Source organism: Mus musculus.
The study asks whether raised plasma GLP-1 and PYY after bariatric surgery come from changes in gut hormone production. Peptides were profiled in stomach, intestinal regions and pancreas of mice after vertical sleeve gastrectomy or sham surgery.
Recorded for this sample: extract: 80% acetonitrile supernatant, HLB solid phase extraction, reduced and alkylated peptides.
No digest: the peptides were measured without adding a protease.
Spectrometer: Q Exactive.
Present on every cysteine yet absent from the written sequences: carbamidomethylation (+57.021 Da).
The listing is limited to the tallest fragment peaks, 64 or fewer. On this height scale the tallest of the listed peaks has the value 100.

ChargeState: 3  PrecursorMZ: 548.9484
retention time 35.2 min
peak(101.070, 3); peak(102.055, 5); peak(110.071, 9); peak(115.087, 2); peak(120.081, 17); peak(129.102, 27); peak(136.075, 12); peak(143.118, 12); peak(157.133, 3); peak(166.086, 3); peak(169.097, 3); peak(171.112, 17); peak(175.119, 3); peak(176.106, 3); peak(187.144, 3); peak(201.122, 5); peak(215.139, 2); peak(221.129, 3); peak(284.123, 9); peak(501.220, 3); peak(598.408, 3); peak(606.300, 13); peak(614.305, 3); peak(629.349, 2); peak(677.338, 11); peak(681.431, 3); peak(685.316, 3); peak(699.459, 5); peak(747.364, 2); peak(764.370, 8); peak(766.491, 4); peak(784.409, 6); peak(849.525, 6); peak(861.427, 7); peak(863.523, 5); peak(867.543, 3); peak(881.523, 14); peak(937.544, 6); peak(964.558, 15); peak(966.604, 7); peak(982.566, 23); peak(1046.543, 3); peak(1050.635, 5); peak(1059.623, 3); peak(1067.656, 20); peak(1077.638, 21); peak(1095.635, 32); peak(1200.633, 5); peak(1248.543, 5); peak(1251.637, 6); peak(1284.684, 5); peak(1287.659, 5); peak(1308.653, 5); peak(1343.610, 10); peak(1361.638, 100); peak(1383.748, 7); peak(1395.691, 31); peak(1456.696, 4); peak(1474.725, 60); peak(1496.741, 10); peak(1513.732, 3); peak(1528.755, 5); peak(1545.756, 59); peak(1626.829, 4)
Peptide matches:
  VALPRSCPSAGTRCL 99%
PTMs: only the fixed ones; Formula: C67H117N23O21S2; Error: -0.1 ppm; Share of listed intensity explained: 43%; Bond coverage: 8 of 14; From protein: trypsin (Prss3b, Q9CPN9); Taxon: Mus musculus
Matched peaks: 606.30 is y5 | 677.34 is y6 | 764.37 is y7 | 861.43 is y8 | 1361.64 is y12 | 1474.73 is y13 | 1545.76 is y14 | 171.11 is b2 | 784.41 is b7 | 1513.73 is b14 | 143.12 is a2 | 501.22 is PRSC internal